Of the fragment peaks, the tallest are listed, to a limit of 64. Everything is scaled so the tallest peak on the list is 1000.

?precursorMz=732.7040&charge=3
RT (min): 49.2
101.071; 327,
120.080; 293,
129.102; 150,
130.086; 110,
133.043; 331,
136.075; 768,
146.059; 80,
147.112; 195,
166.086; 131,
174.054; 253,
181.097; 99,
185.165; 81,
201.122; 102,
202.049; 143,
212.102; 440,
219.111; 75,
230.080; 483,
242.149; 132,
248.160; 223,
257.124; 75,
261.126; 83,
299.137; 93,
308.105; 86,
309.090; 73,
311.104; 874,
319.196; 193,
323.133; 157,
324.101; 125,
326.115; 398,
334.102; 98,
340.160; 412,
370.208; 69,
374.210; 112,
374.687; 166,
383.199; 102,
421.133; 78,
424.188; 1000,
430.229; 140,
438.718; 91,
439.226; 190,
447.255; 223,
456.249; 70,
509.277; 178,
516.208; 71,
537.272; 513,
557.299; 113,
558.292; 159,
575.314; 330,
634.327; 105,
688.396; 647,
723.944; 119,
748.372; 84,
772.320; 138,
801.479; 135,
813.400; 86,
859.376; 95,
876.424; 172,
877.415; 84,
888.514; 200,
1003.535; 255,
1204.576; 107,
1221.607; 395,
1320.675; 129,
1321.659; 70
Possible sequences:
1) YM(+15.99)LLPNQVW(+31.99)DSIIQQATK [high]
Elemental formula: C98H154N24O31S
Theoretical neutral mass: 2195.0933 Da
Precursor error: -1.4 ppm
Intensity explained: 70%
Protein: Exportin-1 (XPO1, O14980)
Location: 657-674
Organism: Homo sapiens
Precursor neutral mass: 2195.090 Da
Peak labels: 147.112 = y1+, 248.160 = y2+, 319.196 = y3+, 447.255 = y4+, 575.314 = y5+, 688.396 = y6+, 801.479 = y7+, 888.514 = y8+, 1003.535 = y9+, 1221.607 = y10+, 1320.675 = y11+, 311.104 = b2+, 424.188 = b3+, 537.272 = b4+, 634.327 = b5+, 748.372 = b6+, 876.424 = b7+, 129.102 = y1-H2O+, 130.086 = y1-NH3+, 430.229 = y4-NH3+, 557.299 = y5-H2O+, 1204.576 = y10-NH3+, 509.277 = a4+, 201.122 = int(SI), 212.102 = int(PN), 242.149 = int(IQ), 257.124 = int(QQ), 261.126 = int(M(+15.99)L), 334.102 = int(W(+31.99)D), 340.160 = int(PNQ), 370.208 = int(IQQ), 374.210 = int(M(+15.99)LL), 421.133 = int(W(+31.99)DS), 439.226 = int(PNQV), 772.320 = int(PNQVW(+31.99)D), 101.071 = imm. Q, 136.075 = imm. Y

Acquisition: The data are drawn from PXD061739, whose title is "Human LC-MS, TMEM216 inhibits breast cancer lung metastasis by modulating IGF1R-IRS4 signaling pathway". This sample is of Homo sapiens origin. Sample details: strain: 293FT; material: cells; genotype: Flag-TMEM216 expression; treatment: Flag pull-down, bait TMEM216; extract: anti-Flag affinity eluate, SDS-PAGE gel band. Proteins were subjected to digestion with trypsin. The fragmentation method was HCD, and the measurements were made on Q Exactive.